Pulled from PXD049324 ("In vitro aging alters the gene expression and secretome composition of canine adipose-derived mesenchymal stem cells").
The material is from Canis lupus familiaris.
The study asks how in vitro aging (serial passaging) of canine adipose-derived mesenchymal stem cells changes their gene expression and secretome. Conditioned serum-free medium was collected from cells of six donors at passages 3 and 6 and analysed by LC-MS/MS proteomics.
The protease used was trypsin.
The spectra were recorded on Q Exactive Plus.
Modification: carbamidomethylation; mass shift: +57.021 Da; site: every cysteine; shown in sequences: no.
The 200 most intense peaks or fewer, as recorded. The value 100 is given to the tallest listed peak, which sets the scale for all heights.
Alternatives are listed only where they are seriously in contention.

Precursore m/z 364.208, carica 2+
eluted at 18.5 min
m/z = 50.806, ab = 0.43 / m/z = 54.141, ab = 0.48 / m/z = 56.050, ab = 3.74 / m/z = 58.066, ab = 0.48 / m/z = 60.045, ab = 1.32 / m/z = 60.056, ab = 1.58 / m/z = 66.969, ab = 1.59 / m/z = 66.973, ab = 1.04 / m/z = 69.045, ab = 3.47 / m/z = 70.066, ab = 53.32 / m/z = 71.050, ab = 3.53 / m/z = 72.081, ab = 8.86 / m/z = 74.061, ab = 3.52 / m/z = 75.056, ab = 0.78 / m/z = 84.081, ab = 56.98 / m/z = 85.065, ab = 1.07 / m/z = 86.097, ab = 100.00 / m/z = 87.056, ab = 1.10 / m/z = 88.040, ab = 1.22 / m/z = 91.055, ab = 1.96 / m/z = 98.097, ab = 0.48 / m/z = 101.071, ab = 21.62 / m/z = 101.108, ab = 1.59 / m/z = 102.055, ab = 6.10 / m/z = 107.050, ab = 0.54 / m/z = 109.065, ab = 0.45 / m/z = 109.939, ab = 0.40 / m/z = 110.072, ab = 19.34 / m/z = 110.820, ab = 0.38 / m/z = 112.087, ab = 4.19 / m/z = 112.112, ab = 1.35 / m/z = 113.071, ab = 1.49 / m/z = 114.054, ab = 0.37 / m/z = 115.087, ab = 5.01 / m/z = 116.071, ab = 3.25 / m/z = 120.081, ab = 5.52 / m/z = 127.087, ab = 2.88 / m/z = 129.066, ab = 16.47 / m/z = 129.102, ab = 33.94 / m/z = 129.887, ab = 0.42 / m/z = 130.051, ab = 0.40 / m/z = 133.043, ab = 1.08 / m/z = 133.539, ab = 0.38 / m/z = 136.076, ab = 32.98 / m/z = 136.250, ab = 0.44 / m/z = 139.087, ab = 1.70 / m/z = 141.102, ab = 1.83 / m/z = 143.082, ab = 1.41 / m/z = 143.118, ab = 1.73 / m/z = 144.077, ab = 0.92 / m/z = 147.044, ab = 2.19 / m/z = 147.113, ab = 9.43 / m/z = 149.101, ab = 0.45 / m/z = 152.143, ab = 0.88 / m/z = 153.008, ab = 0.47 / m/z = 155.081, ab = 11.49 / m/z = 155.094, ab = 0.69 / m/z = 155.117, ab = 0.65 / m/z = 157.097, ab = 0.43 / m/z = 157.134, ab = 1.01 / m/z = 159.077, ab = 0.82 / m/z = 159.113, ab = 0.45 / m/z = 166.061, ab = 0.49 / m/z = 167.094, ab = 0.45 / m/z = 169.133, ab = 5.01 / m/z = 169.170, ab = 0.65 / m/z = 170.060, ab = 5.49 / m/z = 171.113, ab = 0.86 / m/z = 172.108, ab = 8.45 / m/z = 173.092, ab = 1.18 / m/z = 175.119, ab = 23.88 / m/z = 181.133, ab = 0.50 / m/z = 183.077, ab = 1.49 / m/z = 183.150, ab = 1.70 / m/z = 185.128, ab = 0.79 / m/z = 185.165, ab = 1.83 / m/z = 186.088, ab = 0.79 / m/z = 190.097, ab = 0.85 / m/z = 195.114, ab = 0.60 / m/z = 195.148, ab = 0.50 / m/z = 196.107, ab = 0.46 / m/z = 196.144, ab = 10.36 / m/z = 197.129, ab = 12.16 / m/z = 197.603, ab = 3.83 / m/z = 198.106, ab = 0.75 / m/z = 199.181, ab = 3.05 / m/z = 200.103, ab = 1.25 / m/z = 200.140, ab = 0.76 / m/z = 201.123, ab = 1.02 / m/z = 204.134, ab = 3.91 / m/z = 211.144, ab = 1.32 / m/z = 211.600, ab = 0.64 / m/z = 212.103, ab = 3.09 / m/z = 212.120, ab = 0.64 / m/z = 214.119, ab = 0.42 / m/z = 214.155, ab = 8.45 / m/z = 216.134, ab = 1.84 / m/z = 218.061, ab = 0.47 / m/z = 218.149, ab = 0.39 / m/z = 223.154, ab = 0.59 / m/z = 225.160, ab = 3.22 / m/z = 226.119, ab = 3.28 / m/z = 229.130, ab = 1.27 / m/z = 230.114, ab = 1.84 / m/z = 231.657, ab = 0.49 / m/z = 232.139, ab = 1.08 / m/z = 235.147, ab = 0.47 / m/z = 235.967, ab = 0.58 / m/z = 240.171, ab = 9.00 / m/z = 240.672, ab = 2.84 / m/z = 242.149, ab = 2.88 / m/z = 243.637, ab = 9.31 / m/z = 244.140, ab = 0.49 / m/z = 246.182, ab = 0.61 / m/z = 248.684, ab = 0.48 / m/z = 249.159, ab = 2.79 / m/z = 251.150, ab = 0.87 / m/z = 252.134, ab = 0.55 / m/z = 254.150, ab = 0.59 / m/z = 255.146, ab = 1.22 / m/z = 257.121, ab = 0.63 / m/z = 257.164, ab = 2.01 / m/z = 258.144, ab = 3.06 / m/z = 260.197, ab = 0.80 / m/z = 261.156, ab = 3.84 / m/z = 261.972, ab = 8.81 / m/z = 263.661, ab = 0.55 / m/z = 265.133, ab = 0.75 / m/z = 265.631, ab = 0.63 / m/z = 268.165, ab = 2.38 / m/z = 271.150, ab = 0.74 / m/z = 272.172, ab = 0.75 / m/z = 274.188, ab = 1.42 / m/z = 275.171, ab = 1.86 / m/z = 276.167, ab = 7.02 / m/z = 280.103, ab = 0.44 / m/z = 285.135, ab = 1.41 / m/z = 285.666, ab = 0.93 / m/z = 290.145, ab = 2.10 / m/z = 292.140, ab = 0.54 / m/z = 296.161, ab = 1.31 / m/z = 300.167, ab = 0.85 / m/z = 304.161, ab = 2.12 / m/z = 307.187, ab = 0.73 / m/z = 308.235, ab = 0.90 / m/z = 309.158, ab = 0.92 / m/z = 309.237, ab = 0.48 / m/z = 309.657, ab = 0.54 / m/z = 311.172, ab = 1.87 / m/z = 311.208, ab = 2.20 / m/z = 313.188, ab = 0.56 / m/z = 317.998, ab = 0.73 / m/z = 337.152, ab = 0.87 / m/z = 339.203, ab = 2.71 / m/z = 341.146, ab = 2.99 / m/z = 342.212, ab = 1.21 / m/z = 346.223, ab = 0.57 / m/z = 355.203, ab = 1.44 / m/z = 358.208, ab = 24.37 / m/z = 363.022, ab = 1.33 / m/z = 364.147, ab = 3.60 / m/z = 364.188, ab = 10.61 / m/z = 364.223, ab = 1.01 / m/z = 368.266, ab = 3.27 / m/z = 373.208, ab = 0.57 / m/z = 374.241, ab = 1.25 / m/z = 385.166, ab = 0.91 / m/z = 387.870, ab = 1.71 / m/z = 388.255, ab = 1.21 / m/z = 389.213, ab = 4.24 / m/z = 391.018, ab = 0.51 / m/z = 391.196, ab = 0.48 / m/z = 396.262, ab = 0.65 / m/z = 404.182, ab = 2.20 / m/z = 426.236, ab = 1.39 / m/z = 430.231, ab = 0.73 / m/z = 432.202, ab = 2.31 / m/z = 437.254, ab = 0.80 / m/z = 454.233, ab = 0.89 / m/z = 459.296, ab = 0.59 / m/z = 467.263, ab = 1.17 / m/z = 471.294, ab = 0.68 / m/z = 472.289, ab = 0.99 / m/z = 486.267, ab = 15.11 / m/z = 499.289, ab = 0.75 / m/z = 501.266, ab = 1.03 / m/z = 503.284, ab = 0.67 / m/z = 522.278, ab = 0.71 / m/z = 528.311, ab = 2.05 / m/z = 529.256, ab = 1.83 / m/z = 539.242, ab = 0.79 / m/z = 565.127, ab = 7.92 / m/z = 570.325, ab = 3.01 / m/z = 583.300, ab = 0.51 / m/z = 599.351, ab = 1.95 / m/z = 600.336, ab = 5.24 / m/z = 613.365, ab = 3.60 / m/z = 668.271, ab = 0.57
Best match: GAAGIPGGK
Match probability: 99%
Modifications: none | Chemical formula: C31H54N10O10 | Backbone bonds with an ion: 7 of 8 | From protein: Collagen alpha-2(I) chain (COL1A2, O46392) | Position in protein: 646-654 | Organism: Canis lupus | Measured neutral mass: 726.401 Da | Order not shown by the fragments: G1-A2
Peak labels: imm. L/I at 86.097, imm. K-NH3 at 84.081, imm. P at 70.066, y1-H2O at 129.102, y4 at 358.208, a2 at 101.071, b2 at 129.066, y1 at 147.113, a3 at 172.108, y2 at 204.134, y3 at 261.156, internal PGG at 212.103, internal AGI at 242.149, internal AGIP at 339.203, internal GIP at 268.165, y6 at 528.311, y7 at 599.351, imm. K at 101.108, prec-H2O(2+) at 355.203, b3 at 200.103, b6 at 467.263, y5 at 471.294, internal AAGI at 313.188